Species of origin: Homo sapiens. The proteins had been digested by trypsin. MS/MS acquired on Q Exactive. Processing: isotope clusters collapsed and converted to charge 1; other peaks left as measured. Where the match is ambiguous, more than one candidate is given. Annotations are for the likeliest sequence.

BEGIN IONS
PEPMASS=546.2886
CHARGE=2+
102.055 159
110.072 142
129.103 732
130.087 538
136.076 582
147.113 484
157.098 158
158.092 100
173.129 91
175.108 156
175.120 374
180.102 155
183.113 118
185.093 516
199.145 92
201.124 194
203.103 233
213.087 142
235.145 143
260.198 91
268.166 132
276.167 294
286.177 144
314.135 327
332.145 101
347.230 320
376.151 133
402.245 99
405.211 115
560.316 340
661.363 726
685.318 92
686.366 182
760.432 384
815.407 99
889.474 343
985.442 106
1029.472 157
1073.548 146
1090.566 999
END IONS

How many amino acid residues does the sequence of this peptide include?
The peptide is 11 residues long.

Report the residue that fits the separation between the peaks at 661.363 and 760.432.
Delta = 99.069; match: valine (V) (residue mass 99.068).

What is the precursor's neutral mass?
1090.563 Da, i.e. (m/z − 1.00728) × 2.

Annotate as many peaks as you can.
175.120: y1 | 402.245: y4 | 560.316: y6 | 661.363: y7 | 760.432: y8 | 889.474: y9 | 203.103: b2 | 332.145: b3 | 158.092: y1-NH3 | 185.093: b2-H2O | 314.135: b3-H2O | 175.108: a2 | 102.055: immonium E

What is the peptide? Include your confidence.
TTEVTGTGLGR
Estimated confidence: 0.99

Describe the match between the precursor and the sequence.
Referenced to the computed m/z of 546.2882, the error is +0.7 ppm.

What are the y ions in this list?
y1, y4, y6, y7, y8 and y9.

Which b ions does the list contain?
b2 and b3.

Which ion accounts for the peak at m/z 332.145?
Ion b3 is the peak at m/z 332.145: the first 3 residues (TTE), charge 1+.